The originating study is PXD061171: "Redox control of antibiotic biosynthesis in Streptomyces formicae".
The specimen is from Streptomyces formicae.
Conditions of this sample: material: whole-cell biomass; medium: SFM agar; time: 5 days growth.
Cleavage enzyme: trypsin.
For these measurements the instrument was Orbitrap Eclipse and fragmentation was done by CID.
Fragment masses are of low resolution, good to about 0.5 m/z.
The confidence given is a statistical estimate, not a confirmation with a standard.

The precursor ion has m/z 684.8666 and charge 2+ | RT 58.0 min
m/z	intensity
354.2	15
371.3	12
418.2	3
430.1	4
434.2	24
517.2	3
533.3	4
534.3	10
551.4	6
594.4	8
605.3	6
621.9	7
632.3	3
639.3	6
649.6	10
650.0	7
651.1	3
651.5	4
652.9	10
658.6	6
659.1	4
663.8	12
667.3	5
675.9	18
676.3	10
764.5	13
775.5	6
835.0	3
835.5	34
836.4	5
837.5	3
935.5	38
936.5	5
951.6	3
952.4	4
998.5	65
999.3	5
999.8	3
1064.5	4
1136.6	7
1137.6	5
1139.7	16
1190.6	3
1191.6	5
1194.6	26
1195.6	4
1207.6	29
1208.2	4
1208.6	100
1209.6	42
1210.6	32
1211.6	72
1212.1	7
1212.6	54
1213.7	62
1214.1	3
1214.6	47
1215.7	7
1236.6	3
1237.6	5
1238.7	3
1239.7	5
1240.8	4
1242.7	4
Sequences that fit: {"(tmtpro)-EC(cam)GLAYPVR": "99%"}
Modified residues: a TMTpro tag on the N-terminus and carbamidomethylation on C2
Formula: C54[13C]7H98N14[15N]2O17S
Precursor mass error: -0.4 ppm
Share of listed intensity explained: 31%
Protein's organism: Streptomyces formicae
Peak identities: 998.5 b6 | 935.5 y8 | 835.5 b5 | 1194.6 b8 | 434.2 b1 | 675.9 p-H2O++ | 354.2 y3-NH3 | 764.5 b4 | 371.3 y3 | 534.3 y4 | 594.4 b2 | 775.5 y7 | 605.3 y5 | 936.5 y8 M+1 | 836.4 b5 M+1 | 1195.6 b8 M+1